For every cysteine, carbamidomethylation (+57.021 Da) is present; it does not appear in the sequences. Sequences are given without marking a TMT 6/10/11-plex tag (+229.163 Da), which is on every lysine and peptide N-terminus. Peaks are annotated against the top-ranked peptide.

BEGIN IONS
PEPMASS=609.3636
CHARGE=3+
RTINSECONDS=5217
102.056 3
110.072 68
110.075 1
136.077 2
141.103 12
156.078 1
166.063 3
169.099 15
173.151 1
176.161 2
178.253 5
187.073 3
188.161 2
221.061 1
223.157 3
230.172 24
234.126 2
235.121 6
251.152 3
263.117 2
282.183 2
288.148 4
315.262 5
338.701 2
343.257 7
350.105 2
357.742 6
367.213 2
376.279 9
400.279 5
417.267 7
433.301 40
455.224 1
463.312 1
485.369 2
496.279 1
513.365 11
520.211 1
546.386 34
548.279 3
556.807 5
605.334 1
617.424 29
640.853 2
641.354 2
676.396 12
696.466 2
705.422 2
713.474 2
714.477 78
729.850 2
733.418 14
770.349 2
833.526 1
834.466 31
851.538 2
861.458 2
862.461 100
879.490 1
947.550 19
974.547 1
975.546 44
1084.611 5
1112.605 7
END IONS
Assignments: immonium E at 102.056, immonium H at 110.072, internal-PA-CO at 141.103, internal-PA at 169.099, internal-GE at 187.073, internal-M[Dioxidation]G at 221.061, internal-IH-CO at 223.157, intact tag at 230.172, internal-HP at 235.121, internal-IH at 251.152, internal-PAL at 282.183, a_1 at 315.262, b_1 at 343.257, internal-M[Dioxidation]GE at 350.105, y_5++ at 357.742, y_1 at 376.279, b_2 at 400.279, y_2 at 433.301, a_3 at 485.369, b_3 at 513.365, y_3 at 546.386, b_8++ at 556.807, b_9++ at 605.334, y_4 at 617.424, b_10++ at 640.853, b_10++ M+1 at 641.354, b_4 at 676.396, a_5 at 705.422, y_5 at 714.477, b_5 at 733.418, a_6 at 834.466, y_6 at 851.538, b_6 at 862.461, a_7 at 947.550, b_7 at 975.546, a_8 at 1084.611, b_8 at 1112.605
Interpretation: IGLM[Dioxidation]GEIHPALGK - probable
Molecular formula: C76[13C]8H142N18[15N]2O22S
Error: +8.3 ppm
Explained intensity: 91%
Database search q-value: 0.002
Neutral mass: 1825.069 Da
Stretches of unproven order: none

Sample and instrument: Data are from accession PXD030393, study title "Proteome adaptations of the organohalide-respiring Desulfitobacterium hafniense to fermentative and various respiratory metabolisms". Sampled organism(s): Desulfitobacterium hafniense DCB-2. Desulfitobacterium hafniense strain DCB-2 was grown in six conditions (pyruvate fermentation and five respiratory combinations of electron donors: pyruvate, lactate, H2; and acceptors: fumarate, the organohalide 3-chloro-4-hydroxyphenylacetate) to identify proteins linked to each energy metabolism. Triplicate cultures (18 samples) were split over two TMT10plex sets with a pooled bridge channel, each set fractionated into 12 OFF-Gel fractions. The sample: strain: DCB-2; material: cells; extract: OFF-Gel peptide fraction; fraction: 09. Enzymatic digestion was performed using trypsin. Which instrument and fragmentation? Orbitrap Fusion Lumos and HCD.